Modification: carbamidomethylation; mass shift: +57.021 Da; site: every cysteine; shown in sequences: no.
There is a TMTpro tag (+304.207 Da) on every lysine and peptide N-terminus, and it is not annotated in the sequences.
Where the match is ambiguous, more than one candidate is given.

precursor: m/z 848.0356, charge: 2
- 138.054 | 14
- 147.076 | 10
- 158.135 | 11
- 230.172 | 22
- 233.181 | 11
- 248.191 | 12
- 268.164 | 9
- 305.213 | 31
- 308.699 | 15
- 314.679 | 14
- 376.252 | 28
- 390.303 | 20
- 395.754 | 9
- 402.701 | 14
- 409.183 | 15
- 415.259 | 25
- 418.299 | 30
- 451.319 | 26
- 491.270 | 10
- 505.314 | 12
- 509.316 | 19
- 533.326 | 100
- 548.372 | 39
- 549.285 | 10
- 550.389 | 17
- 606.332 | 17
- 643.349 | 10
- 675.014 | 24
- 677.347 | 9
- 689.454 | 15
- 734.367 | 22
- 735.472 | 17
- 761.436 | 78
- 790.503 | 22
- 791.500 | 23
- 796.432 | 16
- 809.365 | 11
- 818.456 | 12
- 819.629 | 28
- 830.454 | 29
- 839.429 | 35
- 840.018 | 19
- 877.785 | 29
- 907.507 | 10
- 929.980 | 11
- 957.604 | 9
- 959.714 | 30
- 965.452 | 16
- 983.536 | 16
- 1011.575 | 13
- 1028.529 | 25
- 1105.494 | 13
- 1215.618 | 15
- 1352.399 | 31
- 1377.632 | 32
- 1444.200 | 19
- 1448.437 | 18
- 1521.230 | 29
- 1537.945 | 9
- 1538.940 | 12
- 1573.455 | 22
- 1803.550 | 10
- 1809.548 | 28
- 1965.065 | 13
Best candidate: ALTVTGVAQVK
Certainty: 80%
Assigned peaks:
- 138.054 | 14 [?]
- 147.076 | 10 [?]
- 158.135 | 11 [?]
- 230.172 | 22 [?]
- 233.181 | 11 [?]
- 248.191 | 12 [?]
- 268.164 | 9 [?]
- 305.213 | 31 [intact tag]
- 308.699 | 15 [?]
- 314.679 | 14 [?]
- 376.252 | 28 [b(1)]
- 390.303 | 20 [?]
- 395.754 | 9 [?]
- 402.701 | 14 [?]
- 409.183 | 15 [?]
- 415.259 | 25 [?]
- 418.299 | 30 [?]
- 451.319 | 26 [y(1)]
- 491.270 | 10 [?]
- 505.314 | 12 [?]
- 509.316 | 19 [?]
- 533.326 | 100 [?]
- 548.372 | 39 [?]
- 549.285 | 10 [?]
- 550.389 | 17 [y(2)]
- 606.332 | 17 [?]
- 643.349 | 10 [?]
- 675.014 | 24 [?]
- 677.347 | 9 [?]
- 689.454 | 15 [b(4)]
- 734.367 | 22 [?]
- 735.472 | 17 [?]
- 761.436 | 78 [?]
- 790.503 | 22 [b(5)]
- 791.500 | 23 [?]
- 796.432 | 16 [?]
- 809.365 | 11 [?]
- 818.456 | 12 [?]
- 819.629 | 28 [?]
- 830.454 | 29 [?]
- 839.429 | 35 [?]
- 840.018 | 19 [?]
- 877.785 | 29 [?]
- 907.507 | 10 [?]
- 929.980 | 11 [?]
- 957.604 | 9 [?]
- 959.714 | 30 [?]
- 965.452 | 16 [?]
- 983.536 | 16 [?]
- 1011.575 | 13 [?]
- 1028.529 | 25 [?]
- 1105.494 | 13 [?]
- 1215.618 | 15 [?]
- 1352.399 | 31 [?]
- 1377.632 | 32 [?]
- 1444.200 | 19 [?]
- 1448.437 | 18 [?]
- 1521.230 | 29 [?]
- 1537.945 | 9 [?]
- 1538.940 | 12 [?]
- 1573.455 | 22 [?]
- 1803.550 | 10 [?]
- 1809.548 | 28 [?]
- 1965.065 | 13 [?]

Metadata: The biological material was derived from Homo sapiens. Protein digestion was performed with trypsin. Peptides were fragmented with HCD and the spectra were recorded on Orbitrap Astral.